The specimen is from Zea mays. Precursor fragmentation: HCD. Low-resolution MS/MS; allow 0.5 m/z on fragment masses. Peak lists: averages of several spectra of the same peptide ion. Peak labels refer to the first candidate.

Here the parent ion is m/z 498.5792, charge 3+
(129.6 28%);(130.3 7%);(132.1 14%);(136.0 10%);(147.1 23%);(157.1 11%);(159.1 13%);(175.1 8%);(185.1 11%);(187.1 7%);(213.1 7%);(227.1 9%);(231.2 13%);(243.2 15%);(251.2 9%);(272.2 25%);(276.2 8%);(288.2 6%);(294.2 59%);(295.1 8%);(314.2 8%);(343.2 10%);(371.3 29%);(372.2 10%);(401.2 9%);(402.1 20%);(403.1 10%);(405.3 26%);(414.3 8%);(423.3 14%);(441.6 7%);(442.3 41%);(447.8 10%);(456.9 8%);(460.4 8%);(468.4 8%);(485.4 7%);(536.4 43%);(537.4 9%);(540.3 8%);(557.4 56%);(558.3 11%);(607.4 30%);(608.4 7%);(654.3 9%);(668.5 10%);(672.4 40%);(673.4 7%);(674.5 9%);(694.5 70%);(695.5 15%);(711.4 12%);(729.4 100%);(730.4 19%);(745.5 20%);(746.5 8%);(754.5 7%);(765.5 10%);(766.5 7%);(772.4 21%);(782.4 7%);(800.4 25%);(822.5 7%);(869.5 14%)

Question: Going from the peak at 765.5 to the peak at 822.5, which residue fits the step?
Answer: Difference 57.0, in line with glycine (G) (residue mass 57.0).

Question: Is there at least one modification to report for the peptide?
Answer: None to report.

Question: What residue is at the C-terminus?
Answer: K (lysine).

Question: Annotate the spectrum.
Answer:
ion	m/z
y1	147.1
b2	272.2
y2-H2O	276.2
y2	294.2
a3	343.2
b3	371.3
b3 M+1	372.2
y3-H2O	405.3
a4	414.3
y3	423.3
b4	442.3
y4	536.4
y4 M+1	537.4
b5-NH3	540.3
b5	557.4
b5 M+1	558.3
y5	607.4
y5 M+1	608.4
b6-H2O	654.3
b6	672.4
b6 M+1	673.4
b13++	674.5
y6	694.5
y6 M+1	695.5
b7-H2O	711.4
b7	729.4
b7 M+1	730.4
y7	765.5
b8-H2O	782.4
b8	800.4
y8	822.5
b9-H2O	869.5

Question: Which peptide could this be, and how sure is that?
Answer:
#1 RDVADDGASALEFK [almost certain]

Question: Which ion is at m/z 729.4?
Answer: The peak at m/z 729.4 is the ion b7, which here means the first 7 residues (RDVADDG), charge 1+.

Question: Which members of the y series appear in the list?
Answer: y1, y2, y3, y4, y5, y6, y7 and y8.